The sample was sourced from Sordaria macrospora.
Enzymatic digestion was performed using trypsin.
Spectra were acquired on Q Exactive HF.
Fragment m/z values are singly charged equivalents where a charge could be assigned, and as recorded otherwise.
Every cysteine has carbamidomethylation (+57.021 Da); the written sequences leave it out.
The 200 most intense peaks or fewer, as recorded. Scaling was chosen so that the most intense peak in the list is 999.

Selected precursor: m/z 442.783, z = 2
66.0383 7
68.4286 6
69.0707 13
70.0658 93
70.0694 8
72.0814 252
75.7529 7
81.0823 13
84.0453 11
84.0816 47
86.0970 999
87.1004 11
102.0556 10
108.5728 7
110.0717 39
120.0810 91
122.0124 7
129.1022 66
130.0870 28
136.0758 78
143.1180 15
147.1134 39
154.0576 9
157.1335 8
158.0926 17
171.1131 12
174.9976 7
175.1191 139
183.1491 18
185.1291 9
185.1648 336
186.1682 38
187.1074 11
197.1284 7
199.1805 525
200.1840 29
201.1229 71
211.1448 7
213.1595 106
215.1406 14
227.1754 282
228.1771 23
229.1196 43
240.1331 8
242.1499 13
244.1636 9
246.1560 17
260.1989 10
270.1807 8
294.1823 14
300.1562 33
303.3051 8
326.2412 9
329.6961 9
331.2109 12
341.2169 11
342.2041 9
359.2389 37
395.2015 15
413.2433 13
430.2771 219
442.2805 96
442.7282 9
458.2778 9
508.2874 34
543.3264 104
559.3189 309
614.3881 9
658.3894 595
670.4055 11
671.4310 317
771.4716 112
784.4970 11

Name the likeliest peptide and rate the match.
- ILVEAIAR - almost certain

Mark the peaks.
175.1191  y1
246.1560  y2
359.2389  y3
430.2771  y4
559.3189  y5
658.3894  y6
329.6961  y6(2+)
771.4716  y7
227.1754  b2
326.2412  b3
158.0926  y1-NH3
199.1805  a2
157.1335  internal-AI-CO
185.1291  internal-AI
185.1648  internal-LV-CO
201.1229  internal-VE-CO
213.1595  internal-LV
229.1196  internal-VE
300.1562  internal-VEA
342.2041  internal-LVE
72.0814  immonium V
84.0453  immonium E-H2O
86.0970  immonium L/I
102.0556  immonium E
87.1004  immonium L/I M+1
186.1682  internal-LV-CO M+1
200.1840  a2 M+1
228.1771  b2 M+1

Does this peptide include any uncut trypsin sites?
None.